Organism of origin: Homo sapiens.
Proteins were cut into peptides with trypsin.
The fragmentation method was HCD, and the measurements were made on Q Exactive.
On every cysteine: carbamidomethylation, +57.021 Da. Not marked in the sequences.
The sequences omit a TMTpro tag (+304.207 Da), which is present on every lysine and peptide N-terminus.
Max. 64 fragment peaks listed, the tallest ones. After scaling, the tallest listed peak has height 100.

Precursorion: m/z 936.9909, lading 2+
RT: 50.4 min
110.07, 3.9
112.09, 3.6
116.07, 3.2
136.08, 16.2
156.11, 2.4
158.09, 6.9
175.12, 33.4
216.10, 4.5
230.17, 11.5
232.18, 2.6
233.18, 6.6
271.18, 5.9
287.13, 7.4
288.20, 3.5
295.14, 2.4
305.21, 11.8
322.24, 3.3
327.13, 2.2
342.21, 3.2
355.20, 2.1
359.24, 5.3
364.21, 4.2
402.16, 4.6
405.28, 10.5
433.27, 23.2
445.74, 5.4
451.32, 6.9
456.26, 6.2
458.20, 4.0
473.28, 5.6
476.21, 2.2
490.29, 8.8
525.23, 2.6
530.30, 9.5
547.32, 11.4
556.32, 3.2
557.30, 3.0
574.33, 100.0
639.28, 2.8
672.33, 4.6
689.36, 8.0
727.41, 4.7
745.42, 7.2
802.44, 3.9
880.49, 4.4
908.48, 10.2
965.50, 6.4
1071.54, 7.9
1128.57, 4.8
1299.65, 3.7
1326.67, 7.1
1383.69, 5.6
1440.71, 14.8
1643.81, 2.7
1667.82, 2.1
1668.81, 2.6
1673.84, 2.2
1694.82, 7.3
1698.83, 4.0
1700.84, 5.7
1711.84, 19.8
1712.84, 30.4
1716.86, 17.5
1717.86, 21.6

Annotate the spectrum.
175.12: y1 +R | 288.20: y2 +L | 359.24: y3 +A | 473.28: y4 +N | 574.33: y5 +T | 689.36: y6 +D | 802.44: y7 +I | 965.50: y8 +Y | 1128.57: y9 +Y | 1326.67: y11 +PT | 1383.69: y12 +G | 1440.71: y13 +G | 433.27: b1 +Q | 490.29: b2 +G | 547.32: b3 +G | 745.42: b5 +PT | 908.48: b6 +Y | 1071.54: b7 +Y | 1299.65: b9 +ID | 158.09: y1-NH3 | 271.18: y2-NH3 | 342.21: y3-NH3 | 456.26: y4-NH3 | 556.32: y5-H2O | 557.30: y5-NH3 | 672.33: y6-NH3 | 727.41: b5-H2O | 405.28: a1 | 880.49: a6 | 216.10: internal TN | 287.13: internal TNA | 327.13: internal YY | 402.16: internal DTNA | 525.23: internal PTYY | 112.09: imm. R-NH3 | 136.08: imm. Y | 305.21: tag ion

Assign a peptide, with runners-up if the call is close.
QGGPTYYIDTNALR [firm]

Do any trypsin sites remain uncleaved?
Zero.

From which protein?
Actin-like protein 6A (ACTL6A, O96019), residues 63 to 76.